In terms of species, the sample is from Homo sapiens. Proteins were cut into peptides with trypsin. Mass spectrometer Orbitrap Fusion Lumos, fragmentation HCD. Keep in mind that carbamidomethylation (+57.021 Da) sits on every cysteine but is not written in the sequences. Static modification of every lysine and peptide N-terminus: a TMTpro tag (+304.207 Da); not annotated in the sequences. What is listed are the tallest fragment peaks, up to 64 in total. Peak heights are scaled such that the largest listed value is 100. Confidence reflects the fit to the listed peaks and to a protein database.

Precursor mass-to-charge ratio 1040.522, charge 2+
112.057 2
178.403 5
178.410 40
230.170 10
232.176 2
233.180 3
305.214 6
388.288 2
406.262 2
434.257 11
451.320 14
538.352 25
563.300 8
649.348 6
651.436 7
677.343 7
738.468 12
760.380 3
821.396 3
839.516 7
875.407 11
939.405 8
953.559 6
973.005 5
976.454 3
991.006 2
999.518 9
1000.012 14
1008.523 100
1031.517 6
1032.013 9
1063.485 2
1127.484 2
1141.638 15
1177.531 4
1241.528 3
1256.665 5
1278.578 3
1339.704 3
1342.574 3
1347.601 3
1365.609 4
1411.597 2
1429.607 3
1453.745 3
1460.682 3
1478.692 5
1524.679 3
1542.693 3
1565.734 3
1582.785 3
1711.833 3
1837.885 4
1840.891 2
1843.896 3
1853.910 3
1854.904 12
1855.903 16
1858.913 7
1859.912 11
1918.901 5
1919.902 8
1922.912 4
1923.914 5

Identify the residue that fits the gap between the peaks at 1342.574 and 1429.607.
Taking the difference yields 87.033, in agreement with serine (S), residue mass 87.032.

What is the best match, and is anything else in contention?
{"EENM[Oxidation]DTSNTSISK": 0.99}

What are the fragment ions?
y1 (451.32) | y2 (538.35) | y3 (651.44) | y4 (738.47) | y5 (839.52) | y6 (953.56) | y8 (1141.64) | y9 (1256.67) | b1 (434.26) | b2 (563.30) | b3 (677.34) | b5 (939.41) | b7 (1127.48) | b8 (1241.53) | b9 (1342.57) | b10 (1429.61) | b11 (1542.69) | y10-CH4SO (1339.70) | y11-CH4SO (1453.75) | y12-CH4SO (1582.79) | b4-CH4SO (760.38) | b5-CH4SO (875.41) | b6-CH4SO (976.45) | b7-CH4SO (1063.49) | b8-CH4SO (1177.53) | b9-CH4SO (1278.58) | b10-CH4SO (1365.61) | b10-H2O (1411.60) | b11-CH4SO (1478.69) | b11-H2O (1524.68) | b12-CH4SO (1565.73) | a1 (406.26) | a3 (649.35) | p-CH4SO 2+ (1008.52) | p-H2O 2+ (1031.52) | p-NH3 2+ (1032.01) | whole tag (305.21)

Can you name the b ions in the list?
b1, b2, b3, b5, b7, b8, b9, b10 and b11.

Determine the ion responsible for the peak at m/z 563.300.
m/z 563.300 represents b2, namely the first 2 residues (EE), charge 1+.

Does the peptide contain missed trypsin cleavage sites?
Zero.

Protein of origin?
La-related protein 7 (LARP7, Q4G0J3), residues 238 to 250.